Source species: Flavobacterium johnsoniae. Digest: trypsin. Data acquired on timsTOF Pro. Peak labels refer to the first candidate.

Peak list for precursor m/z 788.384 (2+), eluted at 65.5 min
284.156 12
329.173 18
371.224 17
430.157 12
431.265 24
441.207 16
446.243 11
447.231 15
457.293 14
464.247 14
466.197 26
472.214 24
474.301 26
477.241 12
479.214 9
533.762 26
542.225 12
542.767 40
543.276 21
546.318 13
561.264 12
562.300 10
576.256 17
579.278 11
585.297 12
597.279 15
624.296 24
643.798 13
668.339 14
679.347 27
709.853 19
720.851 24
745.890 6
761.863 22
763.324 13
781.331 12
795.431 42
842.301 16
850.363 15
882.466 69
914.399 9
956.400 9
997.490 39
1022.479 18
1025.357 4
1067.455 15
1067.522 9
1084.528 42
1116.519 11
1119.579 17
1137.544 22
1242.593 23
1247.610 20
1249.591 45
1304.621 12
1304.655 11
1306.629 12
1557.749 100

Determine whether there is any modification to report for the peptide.
Yes, deamidation on N7.

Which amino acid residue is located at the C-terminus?
Arginine, i.e. R.

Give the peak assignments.
y4 (474.30), y7 +SFS (795.43), y8 +S (882.47), y9 +N(deam) (997.49), y10 +S (1084.53), y10++ (542.77), y11 +Y (1247.61), y11++ (624.30), y12 +G (1304.62), b6 (579.28), b8 +N(deam)S (781.33), y10-H2O++ (533.76), y12-H2O++ (643.80), b6-H2O (561.26), b8-H2O (763.32), b9-H2O (850.36)

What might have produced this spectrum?
1. TGIGYSN(deam)SSFSSVLR (confidence 99%)

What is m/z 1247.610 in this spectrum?
Ion: y11. m/z: 1247.610. Corresponds to the last 11 residues (YSNSSFSSVLR), charge 1+.

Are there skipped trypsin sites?
Missed sites: 0.